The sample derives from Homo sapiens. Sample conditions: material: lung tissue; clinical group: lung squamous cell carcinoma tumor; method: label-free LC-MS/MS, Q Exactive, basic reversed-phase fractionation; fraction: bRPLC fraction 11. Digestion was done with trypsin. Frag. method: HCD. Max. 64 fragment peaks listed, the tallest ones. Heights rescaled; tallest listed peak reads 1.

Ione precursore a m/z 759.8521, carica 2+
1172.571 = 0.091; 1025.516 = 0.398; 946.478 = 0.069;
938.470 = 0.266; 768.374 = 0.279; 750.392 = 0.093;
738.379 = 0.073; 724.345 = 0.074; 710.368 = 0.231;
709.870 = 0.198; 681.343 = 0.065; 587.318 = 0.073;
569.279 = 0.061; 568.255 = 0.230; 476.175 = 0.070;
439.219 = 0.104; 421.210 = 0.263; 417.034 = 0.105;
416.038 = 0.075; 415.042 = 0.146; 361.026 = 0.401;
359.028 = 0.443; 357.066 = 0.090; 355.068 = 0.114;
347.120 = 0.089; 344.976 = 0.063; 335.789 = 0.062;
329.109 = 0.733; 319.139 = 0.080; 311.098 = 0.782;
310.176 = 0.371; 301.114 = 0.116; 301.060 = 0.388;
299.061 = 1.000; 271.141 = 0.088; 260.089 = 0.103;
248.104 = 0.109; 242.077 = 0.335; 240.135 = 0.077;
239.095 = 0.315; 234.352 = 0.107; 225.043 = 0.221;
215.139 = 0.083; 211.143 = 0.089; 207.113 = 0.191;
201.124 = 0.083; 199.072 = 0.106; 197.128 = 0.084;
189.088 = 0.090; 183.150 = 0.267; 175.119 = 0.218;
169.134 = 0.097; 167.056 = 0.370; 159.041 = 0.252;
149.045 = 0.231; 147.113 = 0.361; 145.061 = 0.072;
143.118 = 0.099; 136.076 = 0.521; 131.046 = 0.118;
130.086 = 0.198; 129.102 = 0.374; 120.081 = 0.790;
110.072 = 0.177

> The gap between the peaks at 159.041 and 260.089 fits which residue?
A residue mass of 101.048, that of threonine (T), matches the observed gap of 101.048.

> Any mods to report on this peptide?
Yes; carbamylation on the N-terminus.

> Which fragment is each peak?
147.113: y1, 310.176: y2, 439.219: y3, 568.255: y4, 681.343: y5, 768.374: y6, 938.470: y8, 1025.516: y9, 1172.571: y10, 159.041: b1, 260.089: b2, 347.120: b3, 129.102: y1-H2O, 130.086: y1-NH3, 421.210: y3-H2O, 242.077: b2-H2O, 329.109: b3-H2O, 476.175: b4-H2O, 131.046: a1, 145.061: SG internal, 189.088: TS internal, 201.124: LS internal, 120.081: Imm-F, 136.076: Imm-Y

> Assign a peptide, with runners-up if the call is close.
(carb)-DTSFSGLSLEEYK - very high, 99%